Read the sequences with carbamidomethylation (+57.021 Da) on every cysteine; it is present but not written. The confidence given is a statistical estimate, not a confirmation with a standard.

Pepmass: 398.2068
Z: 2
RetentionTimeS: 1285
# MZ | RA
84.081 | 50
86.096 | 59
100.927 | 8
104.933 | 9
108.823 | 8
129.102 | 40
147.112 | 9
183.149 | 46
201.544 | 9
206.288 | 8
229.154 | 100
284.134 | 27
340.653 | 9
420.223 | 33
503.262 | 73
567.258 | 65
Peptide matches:
1. KYAGM[Oxidation]PI (0.50)
Precursor neutral mass: 794.399 Da
Fragment matches:
84.08,Imm-K-NH3
86.10,Imm-L/I
229.15,y2
284.13,b5²⁺
420.22,b4
503.26,b5-CH4SO
567.26,b5

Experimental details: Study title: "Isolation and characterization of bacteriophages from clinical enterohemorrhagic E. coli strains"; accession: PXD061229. Sample conditions: organism: Escherichia phage; strain: phi345; material: CsCl-purified phage particles; shiga toxin gene: stx2a present. Proteolysis was carried out with trypsin. Fragmentation: HCD; instrument: Orbitrap Fusion Lumos.